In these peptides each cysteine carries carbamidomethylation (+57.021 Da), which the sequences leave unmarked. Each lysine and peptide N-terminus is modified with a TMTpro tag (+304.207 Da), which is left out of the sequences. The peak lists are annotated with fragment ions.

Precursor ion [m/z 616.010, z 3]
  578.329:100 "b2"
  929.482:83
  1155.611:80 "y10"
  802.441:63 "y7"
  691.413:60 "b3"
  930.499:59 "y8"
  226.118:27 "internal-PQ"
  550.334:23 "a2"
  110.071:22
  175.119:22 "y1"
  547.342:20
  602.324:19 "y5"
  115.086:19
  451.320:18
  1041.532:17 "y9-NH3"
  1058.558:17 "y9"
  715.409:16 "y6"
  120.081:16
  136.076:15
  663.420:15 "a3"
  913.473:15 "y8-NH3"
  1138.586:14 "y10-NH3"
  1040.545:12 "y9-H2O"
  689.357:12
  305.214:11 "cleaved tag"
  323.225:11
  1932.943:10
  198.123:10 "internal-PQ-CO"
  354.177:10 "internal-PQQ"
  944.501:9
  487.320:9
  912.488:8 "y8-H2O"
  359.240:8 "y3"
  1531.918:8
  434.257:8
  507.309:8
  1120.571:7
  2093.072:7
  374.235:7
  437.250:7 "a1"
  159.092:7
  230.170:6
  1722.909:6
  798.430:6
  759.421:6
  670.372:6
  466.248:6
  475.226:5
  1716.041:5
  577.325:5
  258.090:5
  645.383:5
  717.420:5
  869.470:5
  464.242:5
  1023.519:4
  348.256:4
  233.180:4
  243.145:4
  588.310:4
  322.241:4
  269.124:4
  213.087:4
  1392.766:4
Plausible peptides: {"CLIPQQSINEAIR": "very high, 99%"}
Calculated mass: 1845.0103 Da; Bonds covered: 9 of 12; Protein's organism: Rattus norvegicus; Observed mass: 1845.008 Da; Specificity: one end was not made by the enzyme; Residues whose order the peaks leave open: C1-L2, N9-E10, A11-I12

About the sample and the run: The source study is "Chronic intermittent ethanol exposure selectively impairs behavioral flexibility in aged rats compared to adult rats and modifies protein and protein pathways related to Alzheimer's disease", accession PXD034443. organism=Rattus norvegicus. Conditions of this sample: material: hippocampus; time: aged (70 weeks old at start); tmt mix: ethanol gavage and water gavage rats; fraction: 17. Digestion: trypsin. Instrument | Q Exactive HF.